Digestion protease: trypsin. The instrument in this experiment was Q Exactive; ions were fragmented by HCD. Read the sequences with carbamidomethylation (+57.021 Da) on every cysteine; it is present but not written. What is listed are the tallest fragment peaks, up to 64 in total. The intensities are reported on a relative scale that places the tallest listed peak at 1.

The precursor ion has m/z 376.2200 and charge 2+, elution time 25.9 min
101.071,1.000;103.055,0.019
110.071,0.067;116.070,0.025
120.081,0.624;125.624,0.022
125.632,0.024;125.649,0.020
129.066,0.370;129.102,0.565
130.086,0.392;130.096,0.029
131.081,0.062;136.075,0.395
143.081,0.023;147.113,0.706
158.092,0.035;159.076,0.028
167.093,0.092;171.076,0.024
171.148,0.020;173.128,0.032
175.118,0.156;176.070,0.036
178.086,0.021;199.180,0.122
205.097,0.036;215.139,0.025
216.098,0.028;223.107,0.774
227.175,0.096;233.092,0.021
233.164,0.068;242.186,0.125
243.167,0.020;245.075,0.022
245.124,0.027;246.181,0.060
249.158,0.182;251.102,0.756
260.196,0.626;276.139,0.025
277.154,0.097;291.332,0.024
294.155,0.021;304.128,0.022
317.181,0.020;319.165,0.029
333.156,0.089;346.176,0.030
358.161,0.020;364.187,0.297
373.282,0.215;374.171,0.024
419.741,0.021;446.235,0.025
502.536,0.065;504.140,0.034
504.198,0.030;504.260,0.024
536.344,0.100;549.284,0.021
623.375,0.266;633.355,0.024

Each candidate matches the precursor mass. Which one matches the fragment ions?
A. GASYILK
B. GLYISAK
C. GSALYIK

A; GASYILK.

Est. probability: 0.99
Ion assignments: 147.113: y1 +K; 260.196: y2 +L; 373.282: y3 +I; 536.344: y4 +Y; 623.375: y5 +S; 129.066: b2 +GA; 216.098: b3 +S; 129.102: y1-H2O; 130.086: y1-NH3; 242.186: y2-H2O; 243.167: y2-NH3; 101.071: a2; 131.081: internal-AS-CO; 159.076: internal-AS; 199.180: internal-IL-CO; 223.107: internal-SY-CO; 227.175: internal-IL; 233.092: internal-SY-H2O; 249.158: internal-YI-CO; 251.102: internal-SY; 277.154: internal-YI; 346.176: internal-SYI-H2O; 364.187: internal-SYI; 136.075: imm. Y